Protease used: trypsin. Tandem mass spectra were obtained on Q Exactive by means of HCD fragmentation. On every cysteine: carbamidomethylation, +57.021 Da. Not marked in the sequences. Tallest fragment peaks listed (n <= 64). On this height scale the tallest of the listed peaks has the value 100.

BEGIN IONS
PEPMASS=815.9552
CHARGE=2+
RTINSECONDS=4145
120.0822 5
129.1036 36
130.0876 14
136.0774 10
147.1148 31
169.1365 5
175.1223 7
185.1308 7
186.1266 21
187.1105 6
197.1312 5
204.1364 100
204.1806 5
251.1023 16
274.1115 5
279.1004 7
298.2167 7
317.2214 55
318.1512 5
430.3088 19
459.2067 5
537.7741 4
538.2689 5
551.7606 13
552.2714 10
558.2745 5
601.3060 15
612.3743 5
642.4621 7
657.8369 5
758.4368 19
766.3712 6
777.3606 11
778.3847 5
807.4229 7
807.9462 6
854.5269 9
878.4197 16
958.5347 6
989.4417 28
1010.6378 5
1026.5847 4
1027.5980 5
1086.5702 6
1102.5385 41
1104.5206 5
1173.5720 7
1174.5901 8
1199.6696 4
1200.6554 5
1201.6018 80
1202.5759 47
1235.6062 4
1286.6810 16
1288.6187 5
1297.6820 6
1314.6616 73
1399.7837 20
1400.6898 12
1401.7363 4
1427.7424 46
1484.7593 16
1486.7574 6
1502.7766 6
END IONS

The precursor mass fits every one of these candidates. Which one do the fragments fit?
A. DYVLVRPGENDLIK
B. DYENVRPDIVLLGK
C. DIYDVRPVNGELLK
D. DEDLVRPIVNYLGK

Option B. The b and y ions that match come to 4 for A, 19 for B, 3 for C and 8 for D.

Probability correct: 0.99
Fragment matches: 204.1364 -> y2, 1201.6018 -> b10, 1314.6616 -> b11, 317.2214 -> y3, 1427.7424 -> b12, 1102.5385 -> b9, 129.1036 -> y1-H2O, 147.1148 -> y1, 989.4417 -> b8, 186.1266 -> y2-H2O, 758.4368 -> y13^2+, 430.3088 -> y4, 1286.6810 -> a11, 251.1023 -> a2, 1484.7593 -> b13, 601.3060 -> b10^2+, 130.0876 -> y1-NH3, 551.7606 -> b9^2+, 777.3606 -> b6, 136.0774 -> imm(Y), 854.5269 -> y8, 279.1004 -> b2, 642.4621 -> y6, 807.4229 -> prec-NH3^2+, 187.1105 -> y2-NH3, 657.8369 -> b11^2+, 612.3743 -> y11^2+, 1010.6378 -> y9